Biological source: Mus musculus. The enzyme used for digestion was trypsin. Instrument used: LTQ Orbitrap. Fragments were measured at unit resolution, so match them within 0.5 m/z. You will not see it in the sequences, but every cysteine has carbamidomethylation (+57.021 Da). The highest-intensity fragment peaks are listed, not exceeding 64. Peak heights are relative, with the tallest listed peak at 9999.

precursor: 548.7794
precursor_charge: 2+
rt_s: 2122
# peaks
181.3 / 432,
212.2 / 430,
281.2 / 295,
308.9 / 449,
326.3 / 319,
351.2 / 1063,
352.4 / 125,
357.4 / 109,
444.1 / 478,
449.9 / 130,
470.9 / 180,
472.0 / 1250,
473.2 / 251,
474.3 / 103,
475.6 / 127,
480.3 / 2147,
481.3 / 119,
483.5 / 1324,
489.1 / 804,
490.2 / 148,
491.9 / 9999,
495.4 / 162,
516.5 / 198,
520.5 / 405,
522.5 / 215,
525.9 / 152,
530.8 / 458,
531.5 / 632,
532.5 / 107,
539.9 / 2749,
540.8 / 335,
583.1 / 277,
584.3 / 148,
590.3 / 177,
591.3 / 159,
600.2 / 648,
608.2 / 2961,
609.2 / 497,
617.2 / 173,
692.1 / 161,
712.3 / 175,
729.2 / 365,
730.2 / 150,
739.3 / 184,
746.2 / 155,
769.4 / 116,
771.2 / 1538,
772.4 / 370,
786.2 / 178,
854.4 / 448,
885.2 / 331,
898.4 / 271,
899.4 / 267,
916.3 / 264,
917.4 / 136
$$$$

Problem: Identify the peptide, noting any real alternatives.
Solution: GGPNYQEGLR(+6) (99%)

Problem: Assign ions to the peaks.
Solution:
181.3,y1
212.2,b3
351.2,y3
352.4,y3 M+1
472.0,b5-NH3
480.3,y4
481.3,y4 M+1
489.1,b5
490.2,b5 M+1
491.9,y8^2
520.5,y9^2
539.9,parent-H2O^2
600.2,b6-NH3
608.2,y5
609.2,y5 M+1
729.2,b7-NH3
730.2,b7-NH3 M+1
771.2,y6
772.4,y6 M+1
898.4,b9-H2O
916.3,b9
917.4,b9 M+1

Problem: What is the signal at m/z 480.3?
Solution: At m/z 480.3: y4, corresponding to the last 4 residues (EGLR), charge 1+.

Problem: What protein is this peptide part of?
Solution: ATP-citrate synthase (Acly, Q91V92), residues 380 to 389.

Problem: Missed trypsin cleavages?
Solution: Zero missed sites.

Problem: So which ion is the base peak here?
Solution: It is y8^2 at m/z 491.9: the last 8 residues (PNYQEGLR), charge 2+.